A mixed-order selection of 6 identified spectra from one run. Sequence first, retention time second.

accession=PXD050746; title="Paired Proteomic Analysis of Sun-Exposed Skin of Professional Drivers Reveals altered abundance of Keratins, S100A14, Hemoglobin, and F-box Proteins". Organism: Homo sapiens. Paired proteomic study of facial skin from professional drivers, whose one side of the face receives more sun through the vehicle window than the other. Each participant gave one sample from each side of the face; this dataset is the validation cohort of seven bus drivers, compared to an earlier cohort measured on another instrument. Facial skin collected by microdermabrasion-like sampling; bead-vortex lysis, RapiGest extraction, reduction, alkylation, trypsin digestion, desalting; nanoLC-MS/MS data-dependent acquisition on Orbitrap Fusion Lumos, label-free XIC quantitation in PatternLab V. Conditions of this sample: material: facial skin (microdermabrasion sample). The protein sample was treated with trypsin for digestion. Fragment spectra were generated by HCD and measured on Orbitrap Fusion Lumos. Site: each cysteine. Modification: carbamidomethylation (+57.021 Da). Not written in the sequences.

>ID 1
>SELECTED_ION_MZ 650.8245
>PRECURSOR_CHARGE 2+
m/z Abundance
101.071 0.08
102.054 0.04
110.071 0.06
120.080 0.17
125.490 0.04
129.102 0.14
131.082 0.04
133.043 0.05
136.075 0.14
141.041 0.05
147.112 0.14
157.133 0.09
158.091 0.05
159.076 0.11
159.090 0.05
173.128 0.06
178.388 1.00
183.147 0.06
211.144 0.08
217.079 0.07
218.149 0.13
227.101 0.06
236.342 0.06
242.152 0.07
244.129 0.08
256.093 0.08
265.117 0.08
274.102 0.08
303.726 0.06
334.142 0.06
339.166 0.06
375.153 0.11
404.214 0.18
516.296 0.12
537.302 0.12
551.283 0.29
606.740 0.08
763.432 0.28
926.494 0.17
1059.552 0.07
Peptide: ASDTYIVFGEAK
Estimated confidence: 0.99
Could also be: none close
Peak identities:
- 102.054: Imm-E
- 120.080: Imm-F
- 129.102: y1-H2O
- 131.082: a2
- 136.075: Imm-Y
- 147.112: y1
- 159.076: b2
- 217.079: internal DT
- 218.149: y2
- 256.093: b3-H2O
- 265.117: internal TY
- 274.102: b3
- 375.153: b4
- 404.214: y4
- 551.283: y5
- 763.432: y7
- 926.494: y8
RT: 52.3 min

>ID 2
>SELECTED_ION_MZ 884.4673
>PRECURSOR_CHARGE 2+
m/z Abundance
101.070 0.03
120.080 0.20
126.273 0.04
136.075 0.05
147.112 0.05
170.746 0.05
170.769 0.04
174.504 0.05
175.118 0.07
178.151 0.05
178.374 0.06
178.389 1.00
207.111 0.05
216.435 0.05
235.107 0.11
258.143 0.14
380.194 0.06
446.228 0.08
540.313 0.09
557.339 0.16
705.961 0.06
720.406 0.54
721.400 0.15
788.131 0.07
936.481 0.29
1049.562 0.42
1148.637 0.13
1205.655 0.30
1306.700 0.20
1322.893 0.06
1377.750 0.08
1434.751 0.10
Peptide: FSVGATGVITDYPTALR
Estimated confidence: 0.99
Could also be: none close
Peak identities:
- 120.080: Imm-F
- 136.075: Imm-Y
- 175.118: y1
- 207.111: a2
- 235.107: b2
- 258.143: internal TGV
- 540.313: y5-NH3
- 557.339: y5
- 720.406: y6
- 936.481: y8
- 1049.562: y9
- 1148.637: y10
- 1205.655: y11
- 1306.700: y12
- 1377.750: y13
- 1434.751: y14
RT: 68.4 min

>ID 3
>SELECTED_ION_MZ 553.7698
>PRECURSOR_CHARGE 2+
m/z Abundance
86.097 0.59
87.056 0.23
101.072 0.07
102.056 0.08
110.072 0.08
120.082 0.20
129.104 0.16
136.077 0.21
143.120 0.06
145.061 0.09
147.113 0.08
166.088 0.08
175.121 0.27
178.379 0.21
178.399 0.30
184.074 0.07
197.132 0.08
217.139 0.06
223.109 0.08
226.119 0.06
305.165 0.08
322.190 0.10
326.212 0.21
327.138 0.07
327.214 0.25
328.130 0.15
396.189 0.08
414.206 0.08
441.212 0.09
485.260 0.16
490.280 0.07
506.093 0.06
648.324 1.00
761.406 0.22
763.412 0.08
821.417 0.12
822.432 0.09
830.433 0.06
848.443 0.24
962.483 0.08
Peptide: GSNSIYYFR
Estimated confidence: 0.99
Could also be: none close
Peak identities:
- 86.097: Imm-L/I
- 87.056: Imm-N
- 120.082: Imm-F
- 136.077: Imm-Y
- 145.061: b2
- 175.121: y1
- 305.165: y2-NH3
- 322.190: y2
- 327.138: internal YY
- 328.130: b4-H2O
- 441.212: b5-H2O
- 485.260: y3
- 648.324: y4
- 761.406: y5
- 830.433: y6-H2O
- 848.443: y6
- 962.483: y7
RT: 46.9 min

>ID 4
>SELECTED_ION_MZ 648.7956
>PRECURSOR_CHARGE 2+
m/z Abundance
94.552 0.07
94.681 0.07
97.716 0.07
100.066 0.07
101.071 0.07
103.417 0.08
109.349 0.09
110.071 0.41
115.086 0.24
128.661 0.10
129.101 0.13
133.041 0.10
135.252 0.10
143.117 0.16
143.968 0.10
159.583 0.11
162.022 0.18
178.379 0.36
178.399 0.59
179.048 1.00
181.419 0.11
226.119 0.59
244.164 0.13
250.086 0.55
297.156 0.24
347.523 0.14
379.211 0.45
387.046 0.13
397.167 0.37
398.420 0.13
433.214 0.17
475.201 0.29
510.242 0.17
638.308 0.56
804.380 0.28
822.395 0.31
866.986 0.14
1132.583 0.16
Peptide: IQHMQPSPQAC
Estimated confidence: 0.99
Could also be: none close
Peak identities:
- 101.071: Imm-Q
- 110.071: Imm-H
- 133.041: Imm-C(cam)
- 179.048: y1
- 226.119: internal QP
- 250.086: y2
- 297.156: internal PQA
- 379.211: b3
- 397.167: internal QHM
- 475.201: y4
- 510.242: b4
- 638.308: b5
- 804.380: b7-H2O
- 822.395: b7
RT: 20.3 min

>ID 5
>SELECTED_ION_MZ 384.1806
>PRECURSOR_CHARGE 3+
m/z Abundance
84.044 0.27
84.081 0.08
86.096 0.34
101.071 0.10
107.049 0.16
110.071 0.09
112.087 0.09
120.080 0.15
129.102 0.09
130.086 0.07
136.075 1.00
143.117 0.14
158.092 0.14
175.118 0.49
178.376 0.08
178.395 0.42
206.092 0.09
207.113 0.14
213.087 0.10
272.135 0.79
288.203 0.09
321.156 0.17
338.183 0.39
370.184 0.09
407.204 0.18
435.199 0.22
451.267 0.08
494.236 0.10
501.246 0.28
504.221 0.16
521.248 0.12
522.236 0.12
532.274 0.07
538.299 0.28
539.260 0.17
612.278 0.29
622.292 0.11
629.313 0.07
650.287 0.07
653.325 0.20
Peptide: RDYSQYYR
Estimated confidence: 0.99
Could also be: none close
Peak identities:
- 84.044: Imm-Q-NH3
- 101.071: Imm-Q
- 112.087: Imm-R-NH3
- 136.075: Imm-Y
- 158.092: y1-NH3
- 175.118: y1
- 272.135: b2
- 321.156: y2-NH3
- 338.183: y2
- 407.204: a3
- 435.199: b3
- 494.236: a4
- 501.246: y3
- 504.221: b4-H2O
- 522.236: b4
- 612.278: y4-NH3
- 622.292: a5
- 650.287: b5
RT: 27.6 min

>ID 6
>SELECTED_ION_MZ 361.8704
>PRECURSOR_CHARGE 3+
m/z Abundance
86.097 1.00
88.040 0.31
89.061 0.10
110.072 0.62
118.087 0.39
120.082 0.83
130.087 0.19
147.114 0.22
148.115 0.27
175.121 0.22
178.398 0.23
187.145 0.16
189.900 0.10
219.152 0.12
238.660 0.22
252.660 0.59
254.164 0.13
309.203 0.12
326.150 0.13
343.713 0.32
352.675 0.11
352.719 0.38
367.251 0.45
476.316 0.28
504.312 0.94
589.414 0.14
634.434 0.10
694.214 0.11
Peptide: RPIHLSFDV
Estimated confidence: 0.99
Could also be: none close
Peak identities:
- 86.097: Imm-L/I
- 88.040: Imm-D
- 110.072: Imm-H
- 118.087: y1
- 120.082: Imm-F
- 175.121: b3-H2O²⁺
- 252.660: b4²⁺
- 254.164: b2
- 309.203: b5²⁺
- 343.713: b6-H2O²⁺
- 352.719: b6²⁺
- 367.251: b3
- 476.316: a4
- 504.312: b4
RT: 54.4 min